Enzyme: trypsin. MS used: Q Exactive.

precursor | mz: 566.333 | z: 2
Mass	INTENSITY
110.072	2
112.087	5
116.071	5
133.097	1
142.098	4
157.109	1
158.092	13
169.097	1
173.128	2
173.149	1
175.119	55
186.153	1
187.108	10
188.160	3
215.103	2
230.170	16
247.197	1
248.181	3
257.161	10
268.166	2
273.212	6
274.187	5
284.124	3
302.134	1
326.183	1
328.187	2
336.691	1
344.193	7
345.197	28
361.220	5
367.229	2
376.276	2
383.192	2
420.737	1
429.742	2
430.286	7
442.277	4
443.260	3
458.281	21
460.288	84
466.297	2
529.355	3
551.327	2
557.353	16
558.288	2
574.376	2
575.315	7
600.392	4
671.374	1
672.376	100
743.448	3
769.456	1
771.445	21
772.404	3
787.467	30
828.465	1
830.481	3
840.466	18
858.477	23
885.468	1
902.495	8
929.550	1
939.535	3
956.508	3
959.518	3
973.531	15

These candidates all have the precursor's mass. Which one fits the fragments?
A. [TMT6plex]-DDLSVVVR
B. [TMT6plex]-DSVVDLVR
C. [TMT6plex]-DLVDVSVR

Choice C, [TMT6plex]-DLVDVSVR.

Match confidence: confident, 99%
Explained peaks:
m/z 175.12: y1
m/z 274.19: y2
m/z 361.22: y3
m/z 460.29: y4
m/z 575.32: y5
m/z 787.47: y7
m/z 345.20: b1
m/z 458.28: b2
m/z 557.35: b3
m/z 672.38: b4
m/z 771.45: b5
m/z 858.48: b6
m/z 157.11: y1-H2O
m/z 158.09: y1-NH3
m/z 257.16: y2-NH3
m/z 344.19: y3-NH3
m/z 442.28: y4-H2O
m/z 443.26: y4-NH3
m/z 558.29: y5-NH3
m/z 769.46: y7-H2O
m/z 840.47: b6-H2O
m/z 939.54: b7-H2O
m/z 430.29: a2
m/z 529.36: a3
m/z 743.45: a5
m/z 830.48: a6
m/z 169.10: int. VS-H2O
m/z 187.11: int. VS
m/z 215.10: int. VD
m/z 284.12: int. DVS-H2O
m/z 302.13: int. DVS
m/z 328.19: int. LVD
m/z 112.09: imm R-NH3
m/z 230.17: tag ion